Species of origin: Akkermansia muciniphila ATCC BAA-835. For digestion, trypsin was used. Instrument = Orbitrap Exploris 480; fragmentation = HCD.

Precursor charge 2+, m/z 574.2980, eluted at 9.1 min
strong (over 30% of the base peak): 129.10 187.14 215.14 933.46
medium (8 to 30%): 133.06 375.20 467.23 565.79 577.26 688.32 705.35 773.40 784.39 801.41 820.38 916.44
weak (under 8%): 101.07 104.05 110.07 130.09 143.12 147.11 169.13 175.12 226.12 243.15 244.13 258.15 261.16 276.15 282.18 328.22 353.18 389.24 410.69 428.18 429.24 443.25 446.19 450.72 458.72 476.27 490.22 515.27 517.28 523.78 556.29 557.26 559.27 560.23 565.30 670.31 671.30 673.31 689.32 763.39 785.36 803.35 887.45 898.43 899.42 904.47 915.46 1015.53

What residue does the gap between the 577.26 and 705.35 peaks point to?
The gap amounts to 128.09; the matching residue is lysine (K) at residue mass 128.09.

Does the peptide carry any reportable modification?
No, there is none to report.

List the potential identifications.
  TLLDKSDNKN [fairly high]

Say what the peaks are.
m/z 133.06: y1
m/z 187.14: a2
m/z 215.14: b2
m/z 243.15: y2-H2O
m/z 244.13: y2-NH3
m/z 261.16: y2
m/z 328.22: b3
m/z 353.18: y6²⁺
m/z 375.20: y3
m/z 410.69: y7²⁺
m/z 443.25: b4
m/z 446.19: internal-DKSD
m/z 458.72: y8-NH3²⁺
m/z 467.23: y8²⁺
m/z 490.22: y4
m/z 523.78: y9²⁺
m/z 560.23: y5-NH3
m/z 565.30: precursor-H2O²⁺
m/z 565.79: precursor-NH3²⁺
m/z 577.26: y5
m/z 688.32: y6-NH3
m/z 705.35: y6
m/z 773.40: b7
m/z 803.35: y7-NH3
m/z 820.38: y7
m/z 887.45: b8
m/z 915.46: y8-H2O
m/z 916.44: y8-NH3
m/z 933.46: y8
m/z 1015.53: b9